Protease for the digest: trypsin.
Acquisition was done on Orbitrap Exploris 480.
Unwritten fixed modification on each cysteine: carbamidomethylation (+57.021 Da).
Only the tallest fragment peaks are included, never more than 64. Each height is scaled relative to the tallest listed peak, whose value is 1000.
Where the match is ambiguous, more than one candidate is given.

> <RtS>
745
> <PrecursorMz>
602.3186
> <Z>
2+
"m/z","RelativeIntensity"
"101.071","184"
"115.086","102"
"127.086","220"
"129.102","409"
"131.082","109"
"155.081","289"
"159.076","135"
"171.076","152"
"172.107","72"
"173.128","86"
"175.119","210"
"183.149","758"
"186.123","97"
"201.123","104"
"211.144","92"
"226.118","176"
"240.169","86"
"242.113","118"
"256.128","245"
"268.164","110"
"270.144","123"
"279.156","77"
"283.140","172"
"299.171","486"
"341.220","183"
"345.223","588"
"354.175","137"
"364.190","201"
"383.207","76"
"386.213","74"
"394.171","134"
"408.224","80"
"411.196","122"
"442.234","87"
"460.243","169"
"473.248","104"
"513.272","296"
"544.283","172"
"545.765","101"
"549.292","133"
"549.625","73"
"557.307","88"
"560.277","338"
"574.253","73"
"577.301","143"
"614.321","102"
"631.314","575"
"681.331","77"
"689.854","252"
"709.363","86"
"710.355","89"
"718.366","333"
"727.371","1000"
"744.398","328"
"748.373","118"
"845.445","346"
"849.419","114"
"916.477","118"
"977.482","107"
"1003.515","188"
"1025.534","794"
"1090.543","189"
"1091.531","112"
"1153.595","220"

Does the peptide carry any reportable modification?
No modifications to list.

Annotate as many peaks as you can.
a2 (173.128), y1 (175.119), b2 (201.123), b3-H2O (270.144), y7-NH3++ (364.190), y3 (386.213), b5 (460.243), y4 (473.248), y5 (560.277), y6 (631.314), y7-NH3 (727.371), y7 (744.398), y8 (845.445), y9 (916.477), y10 (1003.515), y11 (1090.543)

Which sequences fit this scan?
1) LSSATLASSPNR | 0.99

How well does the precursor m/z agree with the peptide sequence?
Calculation gives m/z 602.3200, hence an error of -2.4 ppm.

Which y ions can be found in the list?
y1, y3, y4, y5, y6, y7, y8, y9, y10 and y11.

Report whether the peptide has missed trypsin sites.
None were missed.